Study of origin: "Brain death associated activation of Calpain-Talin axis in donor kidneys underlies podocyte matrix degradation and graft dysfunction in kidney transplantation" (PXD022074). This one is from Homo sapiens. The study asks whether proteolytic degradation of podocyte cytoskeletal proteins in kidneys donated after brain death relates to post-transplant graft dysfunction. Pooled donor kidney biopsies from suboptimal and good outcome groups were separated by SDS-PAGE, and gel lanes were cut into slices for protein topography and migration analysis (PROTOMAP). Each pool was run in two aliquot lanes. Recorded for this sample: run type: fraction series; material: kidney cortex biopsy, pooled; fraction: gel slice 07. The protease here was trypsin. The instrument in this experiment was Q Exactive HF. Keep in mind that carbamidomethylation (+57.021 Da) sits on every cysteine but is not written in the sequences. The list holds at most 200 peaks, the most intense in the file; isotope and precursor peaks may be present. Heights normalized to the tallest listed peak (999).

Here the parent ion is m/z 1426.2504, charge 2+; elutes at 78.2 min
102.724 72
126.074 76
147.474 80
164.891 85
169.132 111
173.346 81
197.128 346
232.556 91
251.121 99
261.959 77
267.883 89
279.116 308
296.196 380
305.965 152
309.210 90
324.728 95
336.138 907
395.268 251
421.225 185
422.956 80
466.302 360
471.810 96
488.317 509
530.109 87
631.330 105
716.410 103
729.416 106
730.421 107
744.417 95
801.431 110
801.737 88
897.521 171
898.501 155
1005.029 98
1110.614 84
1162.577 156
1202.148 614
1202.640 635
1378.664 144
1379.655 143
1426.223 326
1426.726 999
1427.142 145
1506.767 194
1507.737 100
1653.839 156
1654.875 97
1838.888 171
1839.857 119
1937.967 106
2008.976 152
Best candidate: MFGIPVVVAVNAFKTDTESELDLISR, probability 90%
PTMs: none | Calculated monoisotopic mass: 2850.4837 Da | Error: +0.9 ppm | Matched intensity: 58% | Cleavages seen: 12 of 25 | Protein's organism: Homo sapiens | Precursor neutral mass: 2850.486 Da | Residues whose order the peaks leave open: M1-F2, P5-V7, N11-A12, T15-D16, T17-D22, L23-R26
Fragment annotation: 488.317 [y4]; 1162.577 [y10]; 1378.664 [y12]; 1506.767 [y13]; 1653.839 [y14]; 1838.888 [y16]; 1937.967 [y17]; 1005.029 [y18²⁺]; 1202.148 [y22²⁺]; 279.116 [b2]; 336.138 [b3]; 744.417 [b7]; 1110.614 [b11-NH3]; 251.121 [a2]; 169.132 [PV-CO internal]; 197.128 [PV internal]; 296.196 [PVV internal]; 395.268 [PVVV internal]; 466.302 [PVVVA internal]; 1202.640 [y22²⁺ 13C]; 1379.655 [y12 13C]